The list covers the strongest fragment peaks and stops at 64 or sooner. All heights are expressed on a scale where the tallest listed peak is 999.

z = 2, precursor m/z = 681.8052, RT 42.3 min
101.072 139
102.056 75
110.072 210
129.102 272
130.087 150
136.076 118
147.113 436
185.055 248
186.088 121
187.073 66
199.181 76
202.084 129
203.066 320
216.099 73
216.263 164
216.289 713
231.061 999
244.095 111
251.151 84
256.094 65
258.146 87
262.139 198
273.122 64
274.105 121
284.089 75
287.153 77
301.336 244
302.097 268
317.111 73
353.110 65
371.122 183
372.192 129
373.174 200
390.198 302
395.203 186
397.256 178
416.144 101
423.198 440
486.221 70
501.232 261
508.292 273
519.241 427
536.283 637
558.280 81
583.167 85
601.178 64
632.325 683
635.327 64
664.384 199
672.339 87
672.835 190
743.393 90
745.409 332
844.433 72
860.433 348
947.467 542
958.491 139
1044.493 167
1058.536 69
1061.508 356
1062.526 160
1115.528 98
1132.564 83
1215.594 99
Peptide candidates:
* DDANSDILEQDK (prob. 99%)
Chemical formula: C54H87N15O26; Calculated monoisotopic mass: 1361.5947 Da; Share of listed intensity explained: 58%; Bonds covered: 10 of 11; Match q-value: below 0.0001; From protein: Nuclear receptor coactivator 7 (Ncoa7, Q6DFV7); Taxon: Mus musculus; Precursor neutral mass: 1361.596 Da; Stretches of unproven order: none
Identified fragments:
101.072 139 Imm-Q
102.056 75 Imm-E
110.072 210 unassigned
129.102 272 y1-H2O
130.087 150 y1-NH3
136.076 118 unassigned
147.113 436 y1
185.055 248 unassigned
186.088 121 int. AN
187.073 66 int. DA
199.181 76 unassigned
202.084 129 int. NS
203.066 320 a2
216.099 73 int. QD-CO
216.263 164 unassigned
216.289 713 unassigned
231.061 999 b2
244.095 111 int. QD
251.151 84 unassigned
256.094 65 unassigned
258.146 87 unassigned
262.139 198 y2
273.122 64 unassigned
274.105 121 a3
284.089 75 b3-H2O
287.153 77 unassigned
301.336 244 unassigned
302.097 268 b3
317.111 73 int. NSD
353.110 65 unassigned
371.122 183 unassigned
372.192 129 y3-H2O
373.174 200 y3-NH3
390.198 302 y3
395.203 186 unassigned
397.256 178 unassigned
416.144 101 b4
423.198 440 unassigned
486.221 70 int. LEQD
501.232 261 y4-H2O
508.292 273 unassigned
519.241 427 y4
536.283 637 unassigned
558.280 81 unassigned
583.167 85 unassigned
601.178 64 b6-NH3
632.325 683 y5
635.327 64 unassigned
664.384 199 unassigned
672.339 87 unassigned
672.835 190 unassigned
743.393 90 unassigned
745.409 332 y6
844.433 72 unassigned
860.433 348 y7
947.467 542 y8
958.491 139 unassigned
1044.493 167 y9-NH3
1058.536 69 unassigned
1061.508 356 y9
1062.526 160 unassigned
1115.528 98 y10-NH3
1132.564 83 unassigned
1215.594 99 unassigned

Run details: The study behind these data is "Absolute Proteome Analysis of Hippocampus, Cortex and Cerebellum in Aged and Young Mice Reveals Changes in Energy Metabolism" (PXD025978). Material from Mus musculus was analysed. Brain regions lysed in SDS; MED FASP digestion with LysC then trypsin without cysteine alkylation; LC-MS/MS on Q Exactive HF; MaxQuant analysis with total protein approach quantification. Sample conditions: strain: C57BL/10J; extract: SDS lysate, MED FASP LysC and trypsin digest. The proteins had been digested by trypsin. MS instrument: Q Exactive HF | fragmentation: HCD.